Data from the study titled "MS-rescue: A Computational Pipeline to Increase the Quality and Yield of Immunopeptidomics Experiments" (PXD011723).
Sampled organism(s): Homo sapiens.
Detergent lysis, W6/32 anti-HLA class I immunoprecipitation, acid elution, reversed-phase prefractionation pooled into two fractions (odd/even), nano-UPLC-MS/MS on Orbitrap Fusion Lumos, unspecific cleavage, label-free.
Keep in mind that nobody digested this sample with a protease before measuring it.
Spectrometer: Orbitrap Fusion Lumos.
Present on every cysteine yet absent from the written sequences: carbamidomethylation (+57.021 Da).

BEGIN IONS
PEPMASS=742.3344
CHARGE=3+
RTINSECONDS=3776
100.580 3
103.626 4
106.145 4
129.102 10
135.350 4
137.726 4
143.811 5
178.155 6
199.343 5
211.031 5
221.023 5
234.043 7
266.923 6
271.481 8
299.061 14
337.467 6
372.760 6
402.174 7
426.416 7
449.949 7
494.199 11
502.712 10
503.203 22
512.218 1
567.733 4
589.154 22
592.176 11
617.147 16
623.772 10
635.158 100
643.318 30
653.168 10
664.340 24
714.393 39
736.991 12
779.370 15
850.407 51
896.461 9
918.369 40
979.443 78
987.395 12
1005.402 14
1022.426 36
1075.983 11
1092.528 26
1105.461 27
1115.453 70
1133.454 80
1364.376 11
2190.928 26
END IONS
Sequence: (ac)-SGDHLHNDSQIEADFRLND - probable, 90%
PTMs: acetylation on the N-terminus
Molecular formula: C92H137N29O36
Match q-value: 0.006
Organism: Homo sapiens
Neutral mass: 2223.981 Da
Residues the ladder does not order: S1-N7, F15-D19
Fragment annotation:
ion	m/z
b10	1133.45
y8	979.44
b10-18	1115.45
y7	850.41
b8	918.37
a10	1105.46
y9	1092.53
y5	664.34
b9^2+	503.20
y6	779.37
b9	1005.40
b9-18	987.40
b9-18^2+	494.20
b11^2+	623.77
b7^2+	402.17